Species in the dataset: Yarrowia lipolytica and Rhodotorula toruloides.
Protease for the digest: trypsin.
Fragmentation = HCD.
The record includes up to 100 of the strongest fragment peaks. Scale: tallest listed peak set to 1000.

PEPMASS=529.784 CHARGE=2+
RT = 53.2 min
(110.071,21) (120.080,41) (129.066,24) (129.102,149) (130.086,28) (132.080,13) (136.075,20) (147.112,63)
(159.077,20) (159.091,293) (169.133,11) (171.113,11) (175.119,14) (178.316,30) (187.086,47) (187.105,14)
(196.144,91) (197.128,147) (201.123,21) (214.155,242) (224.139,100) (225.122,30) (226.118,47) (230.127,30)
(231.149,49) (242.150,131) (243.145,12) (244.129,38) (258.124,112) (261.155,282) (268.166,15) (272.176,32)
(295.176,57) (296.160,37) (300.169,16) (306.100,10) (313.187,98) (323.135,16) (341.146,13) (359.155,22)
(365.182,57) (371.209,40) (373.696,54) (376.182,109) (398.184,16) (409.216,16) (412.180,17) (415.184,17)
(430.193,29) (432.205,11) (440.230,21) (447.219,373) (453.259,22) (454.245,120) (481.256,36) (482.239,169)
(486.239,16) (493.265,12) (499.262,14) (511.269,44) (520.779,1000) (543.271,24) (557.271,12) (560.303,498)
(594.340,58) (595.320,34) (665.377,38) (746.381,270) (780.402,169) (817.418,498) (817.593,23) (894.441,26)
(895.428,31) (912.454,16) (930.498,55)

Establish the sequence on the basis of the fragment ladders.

The 2+ precursor ion, m/z 529.784, has neutral mass 1057.553 Da.

y ladder as read from the C-terminus, with water plus a proton (19.018) as the base:
y1 147.112: +128.094 = K
y2 261.155: +114.043 = N
y3 376.182: +115.027 = D
y4 447.219: +71.037 = A
y5 560.303: +113.084 = L/I
y6 746.381: +186.078 = W
y7 817.418: +71.037 = A
y8 930.498: +113.080 = L/I
Spacing between the final y ion and MH+: 128.06 = Q

b-ion series, N-terminus onward, starting at 1.007 (a proton):
b2 242.150: +241.143 = a gap consistent with L/I + Q
b3 313.187: +71.037 = A
b4 499.262: +186.075 = W
b 912.454: +413.192 = a gap (residues unknown)
End of the b ladder to MH+ - H2O: 128.10 = K

matched_peptide = QLAWLADNK; calculated_mass = 1057.556 Da. These steps cannot tell L from I.

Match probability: 0.99
Fragment assignments:
147.112 y1 +K
261.155 y2 +N
376.182 y3 +D
447.219 y4 +A
560.303 y5 +L
746.381 y6 +W
373.696 y6(2+)
817.418 y7 +A
409.216 y7(2+)
930.498 y8 +L
242.150 b2 +QL
313.187 b3 +A
499.262 b4 +W
912.454 b8
129.102 y1-H2O
130.086 y1-NH3
243.145 y2-H2O
244.129 y2-NH3
359.155 y3-NH3
430.193 y4-NH3
543.271 y5-NH3
365.182 y6-NH3(2+)
224.139 b2-H2O
225.122 b2-NH3
295.176 b3-H2O
296.160 b3-NH3
481.256 b4-H2O
482.239 b4-NH3
594.340 b5-H2O
595.320 b5-NH3
665.377 b6-H2O
780.402 b7-H2O
894.441 b8-H2O
895.428 b8-NH3
214.155 a2
520.779 precursor-H2O(2+)
230.127 internal AW-CO
258.124 internal AW
272.176 internal WL-CO
300.169 internal WL
371.209 internal LAW
159.091 imm(W)